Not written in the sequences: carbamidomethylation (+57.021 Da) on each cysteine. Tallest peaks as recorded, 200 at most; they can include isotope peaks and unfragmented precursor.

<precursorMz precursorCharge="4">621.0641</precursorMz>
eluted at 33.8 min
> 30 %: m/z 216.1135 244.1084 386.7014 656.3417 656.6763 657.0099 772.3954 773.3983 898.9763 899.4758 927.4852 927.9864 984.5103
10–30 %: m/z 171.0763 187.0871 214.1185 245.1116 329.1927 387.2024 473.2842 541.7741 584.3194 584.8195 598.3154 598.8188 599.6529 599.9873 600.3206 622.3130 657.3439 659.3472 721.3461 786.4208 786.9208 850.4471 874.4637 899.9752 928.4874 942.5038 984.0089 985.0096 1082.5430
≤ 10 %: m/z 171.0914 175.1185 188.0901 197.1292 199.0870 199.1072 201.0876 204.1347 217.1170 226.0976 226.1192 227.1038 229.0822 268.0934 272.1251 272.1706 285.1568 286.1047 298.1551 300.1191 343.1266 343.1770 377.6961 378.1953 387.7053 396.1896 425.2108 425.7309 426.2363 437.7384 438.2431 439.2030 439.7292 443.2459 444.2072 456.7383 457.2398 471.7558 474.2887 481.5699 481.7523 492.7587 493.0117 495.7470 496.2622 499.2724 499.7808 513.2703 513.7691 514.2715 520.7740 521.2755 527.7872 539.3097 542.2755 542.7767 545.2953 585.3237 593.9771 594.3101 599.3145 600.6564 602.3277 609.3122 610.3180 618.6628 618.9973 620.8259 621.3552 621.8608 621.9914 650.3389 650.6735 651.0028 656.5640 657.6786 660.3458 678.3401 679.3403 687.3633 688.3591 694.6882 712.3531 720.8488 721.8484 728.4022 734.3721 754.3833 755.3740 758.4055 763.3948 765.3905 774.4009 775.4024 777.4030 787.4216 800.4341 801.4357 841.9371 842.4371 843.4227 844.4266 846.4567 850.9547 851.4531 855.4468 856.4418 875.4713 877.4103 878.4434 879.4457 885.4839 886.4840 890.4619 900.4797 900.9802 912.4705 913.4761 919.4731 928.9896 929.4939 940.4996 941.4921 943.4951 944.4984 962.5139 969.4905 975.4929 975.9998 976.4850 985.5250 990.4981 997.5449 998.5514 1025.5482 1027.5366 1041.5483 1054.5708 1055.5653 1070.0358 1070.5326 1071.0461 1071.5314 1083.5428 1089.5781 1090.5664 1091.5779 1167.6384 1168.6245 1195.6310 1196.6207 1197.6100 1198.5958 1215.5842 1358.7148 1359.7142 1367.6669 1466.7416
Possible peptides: unknown
Measured neutral mass: 2480.227 Da

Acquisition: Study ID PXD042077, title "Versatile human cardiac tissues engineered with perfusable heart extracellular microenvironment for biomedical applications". Derived from Sus scrofa domesticus. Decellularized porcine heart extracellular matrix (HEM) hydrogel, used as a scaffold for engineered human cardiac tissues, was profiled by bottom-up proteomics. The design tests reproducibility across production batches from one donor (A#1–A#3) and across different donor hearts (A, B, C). Recorded for this sample: material: decellularized heart extracellular matrix hydrogel. The protein sample was treated with trypsin for digestion. Instrument used: Q Exactive HF. Fragmentation used: HCD.